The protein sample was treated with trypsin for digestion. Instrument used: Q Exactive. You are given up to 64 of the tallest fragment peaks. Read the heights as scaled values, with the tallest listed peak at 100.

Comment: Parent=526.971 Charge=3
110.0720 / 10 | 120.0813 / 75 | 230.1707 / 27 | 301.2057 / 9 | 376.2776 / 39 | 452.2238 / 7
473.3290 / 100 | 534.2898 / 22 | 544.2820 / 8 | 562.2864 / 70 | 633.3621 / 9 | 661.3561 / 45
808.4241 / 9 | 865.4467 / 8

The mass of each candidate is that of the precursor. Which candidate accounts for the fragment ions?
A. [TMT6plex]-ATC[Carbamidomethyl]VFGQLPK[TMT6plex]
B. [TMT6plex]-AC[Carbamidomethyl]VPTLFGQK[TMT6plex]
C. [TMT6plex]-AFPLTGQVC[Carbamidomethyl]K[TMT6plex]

Best fit: A
Matched b and y ions per candidate: 7 for A, 2 for B and 2 for C.

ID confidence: 99%
Ion assignments:
120.0813 → imm. F
230.1707 → intact tag
301.2057 → b1
376.2776 → y1
473.3290 → y2
534.2898 → a3
544.2820 → b3-H2O
562.2864 → b3
633.3621 → a4
661.3561 → b4
808.4241 → b5
865.4467 → b6